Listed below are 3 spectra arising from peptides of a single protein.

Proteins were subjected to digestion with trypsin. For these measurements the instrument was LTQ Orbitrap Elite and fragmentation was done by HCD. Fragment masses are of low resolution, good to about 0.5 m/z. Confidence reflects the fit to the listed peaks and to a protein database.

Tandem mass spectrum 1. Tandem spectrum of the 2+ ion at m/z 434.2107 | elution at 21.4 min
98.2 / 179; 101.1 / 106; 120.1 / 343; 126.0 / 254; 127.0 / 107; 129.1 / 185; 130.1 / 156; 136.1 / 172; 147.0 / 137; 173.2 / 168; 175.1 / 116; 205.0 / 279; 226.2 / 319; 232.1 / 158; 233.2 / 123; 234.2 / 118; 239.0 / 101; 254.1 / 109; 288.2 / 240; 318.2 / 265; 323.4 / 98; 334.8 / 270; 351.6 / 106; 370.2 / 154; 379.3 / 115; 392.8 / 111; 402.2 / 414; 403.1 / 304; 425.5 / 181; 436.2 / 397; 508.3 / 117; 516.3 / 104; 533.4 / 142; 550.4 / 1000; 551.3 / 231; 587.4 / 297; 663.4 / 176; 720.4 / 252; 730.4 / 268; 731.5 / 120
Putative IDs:
* M[+15.9949]GINGFGR: 0.99
Peaks accounted for:
y1	175.1
b2	205.0
y2	232.1
b3	318.2
y3	379.3
prec-H2O++	425.5
y4	436.2
y5	550.4
y5 13C	551.3
y6	663.4
y7	720.4

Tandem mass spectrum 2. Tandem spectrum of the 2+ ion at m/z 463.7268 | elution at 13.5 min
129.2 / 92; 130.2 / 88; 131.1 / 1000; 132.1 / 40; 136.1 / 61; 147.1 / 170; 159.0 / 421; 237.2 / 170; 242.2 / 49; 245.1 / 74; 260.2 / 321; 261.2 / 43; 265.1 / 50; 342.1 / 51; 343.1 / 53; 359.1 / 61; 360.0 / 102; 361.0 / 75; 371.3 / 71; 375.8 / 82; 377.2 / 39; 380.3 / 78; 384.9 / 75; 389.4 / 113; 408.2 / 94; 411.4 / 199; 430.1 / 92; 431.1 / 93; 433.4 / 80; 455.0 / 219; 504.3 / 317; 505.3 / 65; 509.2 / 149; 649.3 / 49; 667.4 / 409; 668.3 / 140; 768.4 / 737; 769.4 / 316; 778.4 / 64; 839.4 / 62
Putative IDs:
* SATYDEIK: 0.99
Peaks accounted for:
y1-H2O	129.2
a2	131.1
Imm-Y	136.1
y1	147.1
b2	159.0
y2	260.2
y3-H2O	371.3
y6-H2O++	375.8
y6++	384.9
y3	389.4
y7-H2O++	411.4
prec-H2O++	455.0
y4	504.3
y4 13C	505.3
y5	667.4
y5 13C	668.3
y6	768.4
y6 13C	769.4
y7	839.4

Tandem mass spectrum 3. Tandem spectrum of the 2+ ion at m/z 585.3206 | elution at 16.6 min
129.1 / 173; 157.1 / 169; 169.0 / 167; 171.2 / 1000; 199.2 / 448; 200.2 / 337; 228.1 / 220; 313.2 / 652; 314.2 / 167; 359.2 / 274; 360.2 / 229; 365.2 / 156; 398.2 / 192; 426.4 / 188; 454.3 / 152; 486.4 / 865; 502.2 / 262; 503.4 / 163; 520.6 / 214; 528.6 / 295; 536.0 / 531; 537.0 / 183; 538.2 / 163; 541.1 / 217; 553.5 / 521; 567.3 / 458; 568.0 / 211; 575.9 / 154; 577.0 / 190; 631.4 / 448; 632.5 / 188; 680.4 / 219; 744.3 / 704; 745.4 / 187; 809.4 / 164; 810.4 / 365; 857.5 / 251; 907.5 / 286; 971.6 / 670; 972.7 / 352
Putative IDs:
* VVNLIEHM[+15.9949]AK: 0.99
Peaks accounted for:
y1-H2O	129.1
a2	171.2
b2	199.2
b3	313.2
y3	365.2
a4	398.2
b4	426.4
y8++	486.4
y4	502.2
y9++	536.0
y5	631.4
y5 13C	632.5
y6	744.3
y6 13C	745.4
y7	857.5
y8	971.6
y8 13C	972.7

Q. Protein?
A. Glyceraldehyde-3-phosphate dehydrogenase (Ccel_2275, B8I4V8, Ruminiclostridium cellulolyticum).

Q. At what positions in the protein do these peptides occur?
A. MGINGFGR (5-12), SATYDEIK (251-258), VVNLIEHMAK (323-332).

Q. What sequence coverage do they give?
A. They cover 8% of the protein, 26 of its 335 residues.